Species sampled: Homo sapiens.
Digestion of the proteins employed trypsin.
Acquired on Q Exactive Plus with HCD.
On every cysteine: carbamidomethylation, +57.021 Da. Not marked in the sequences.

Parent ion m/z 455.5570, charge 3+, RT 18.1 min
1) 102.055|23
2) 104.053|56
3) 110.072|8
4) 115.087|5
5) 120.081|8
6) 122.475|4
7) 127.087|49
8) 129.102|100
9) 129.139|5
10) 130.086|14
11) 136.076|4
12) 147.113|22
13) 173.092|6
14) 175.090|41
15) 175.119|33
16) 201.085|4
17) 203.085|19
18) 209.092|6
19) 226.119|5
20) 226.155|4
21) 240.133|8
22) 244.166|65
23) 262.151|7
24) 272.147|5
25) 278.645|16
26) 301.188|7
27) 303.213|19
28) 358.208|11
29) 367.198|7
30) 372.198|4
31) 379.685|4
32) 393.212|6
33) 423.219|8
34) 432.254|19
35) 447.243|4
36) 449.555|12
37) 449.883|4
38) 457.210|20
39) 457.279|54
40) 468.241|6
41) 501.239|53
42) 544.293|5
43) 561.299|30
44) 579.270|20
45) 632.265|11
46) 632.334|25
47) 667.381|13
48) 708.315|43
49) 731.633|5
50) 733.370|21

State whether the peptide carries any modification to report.
No modification to report.

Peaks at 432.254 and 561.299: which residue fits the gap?
The difference is 129.045, which corresponds to glutamate (E), residue mass 129.043.

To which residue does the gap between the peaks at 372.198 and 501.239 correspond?
They sit 129.041 apart, and that matches glutamate (E) (residue mass 129.043).

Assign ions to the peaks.
- y1 +R, 175.119
- y2 +K, 303.213
- y3 +E, 432.254
- y4 +E, 561.299
- y5 +A, 632.334
- y6 +T, 733.370
- y6^2, 367.198
- b3 +TRN, 372.198
- b4 +E, 501.239
- y4-H2O^2, 272.147
- p-H2O^3, 449.555
- p-NH3^3, 449.883
- imm E, 102.055
- imm M, 104.053

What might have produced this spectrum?
TRNEMTAEEKR
Confidence: firm

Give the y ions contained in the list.
y1, y2, y3, y4, y5 and y6.

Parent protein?
FACT complex subunit SPT16 (SUPT16H, Q9Y5B9), residues 464 to 474.

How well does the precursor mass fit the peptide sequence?
Calculation gives m/z 455.5577, hence an error of -1.6 ppm.